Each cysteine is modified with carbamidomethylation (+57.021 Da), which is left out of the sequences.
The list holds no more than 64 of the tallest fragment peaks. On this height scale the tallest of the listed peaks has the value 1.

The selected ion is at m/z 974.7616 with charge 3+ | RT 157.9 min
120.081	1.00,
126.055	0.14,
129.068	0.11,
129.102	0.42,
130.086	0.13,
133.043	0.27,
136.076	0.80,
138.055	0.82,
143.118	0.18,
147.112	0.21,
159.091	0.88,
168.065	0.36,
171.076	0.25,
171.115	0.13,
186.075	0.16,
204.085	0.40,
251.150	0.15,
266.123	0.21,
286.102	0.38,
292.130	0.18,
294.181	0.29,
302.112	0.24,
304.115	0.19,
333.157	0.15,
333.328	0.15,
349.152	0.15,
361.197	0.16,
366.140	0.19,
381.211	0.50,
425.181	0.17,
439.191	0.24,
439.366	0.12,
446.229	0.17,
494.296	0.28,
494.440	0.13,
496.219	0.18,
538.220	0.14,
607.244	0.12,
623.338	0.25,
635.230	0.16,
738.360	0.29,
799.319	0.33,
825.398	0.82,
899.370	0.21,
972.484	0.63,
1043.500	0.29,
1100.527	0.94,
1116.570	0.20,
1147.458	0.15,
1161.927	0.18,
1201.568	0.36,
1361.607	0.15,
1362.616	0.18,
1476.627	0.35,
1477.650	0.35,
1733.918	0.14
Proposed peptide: STDYANFYQGLWDCTGAFSDELSFK (prob. 0.99)
PTMs: only the fixed ones; Chemical formula: C132H180N30O44S; Matched intensity: 66%; Source protein: Src kinase-associated phosphoprotein 2 (SKAP2, O75563); Location: 295-319
Interpreted peaks: 120.081: imm. F, 129.102: y1-H2O, 130.086: y1-NH3, 133.043: imm. C(cam), 136.076: imm. Y, 147.112: y1, 159.091: imm. W, 171.076: b2-H2O, 286.102: b3-H2O, 292.130: internal-YQ, 294.181: y2, 302.112: internal-WD, 304.115: b3, 333.157: internal-ANF, 349.152: internal-YAN, 381.211: y3, 425.181: internal-NFY, 494.296: y4, 496.219: internal-YANF, 538.220: b5, 623.338: y5, 635.230: b6-NH3, 738.360: y6, 799.319: b7, 825.398: y7, 1043.500: y9, 1100.527: y10, 1147.458: b10, 1201.568: y11, 1361.607: y12, 1362.616: y12 isotope, 1476.627: y13

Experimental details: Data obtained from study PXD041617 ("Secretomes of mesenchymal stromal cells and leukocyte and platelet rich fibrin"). Source organism: Homo sapiens. Sample details: material: L-PRF conditioned medium; extract: conditioned medium, 3 kDa ultrafiltration. The proteins were cleaved with trypsin. For these measurements the instrument was LTQ Orbitrap Elite and fragmentation was done by HCD.